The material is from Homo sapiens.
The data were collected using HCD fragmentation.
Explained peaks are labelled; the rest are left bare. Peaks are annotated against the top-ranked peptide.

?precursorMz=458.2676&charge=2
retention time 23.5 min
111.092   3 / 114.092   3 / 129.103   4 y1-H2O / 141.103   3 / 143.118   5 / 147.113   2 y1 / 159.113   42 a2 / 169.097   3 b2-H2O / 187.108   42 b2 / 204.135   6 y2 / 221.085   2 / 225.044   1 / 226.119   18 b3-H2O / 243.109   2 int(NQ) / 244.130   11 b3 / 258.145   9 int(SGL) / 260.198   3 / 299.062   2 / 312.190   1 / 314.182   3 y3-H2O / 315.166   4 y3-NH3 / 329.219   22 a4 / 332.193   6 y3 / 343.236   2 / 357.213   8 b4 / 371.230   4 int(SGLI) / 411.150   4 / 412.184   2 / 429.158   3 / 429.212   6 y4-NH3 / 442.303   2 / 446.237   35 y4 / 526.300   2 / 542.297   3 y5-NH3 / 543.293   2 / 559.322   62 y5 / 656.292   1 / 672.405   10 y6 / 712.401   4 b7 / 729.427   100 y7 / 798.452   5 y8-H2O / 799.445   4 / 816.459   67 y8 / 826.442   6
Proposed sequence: VSGLINQGK
P(correct): 0.99
Modifications: none | Intensity explained: 90% | Source protein: V-type proton ATPase 116 kDa subunit a 2 (ATP6V0A2, Q9Y487)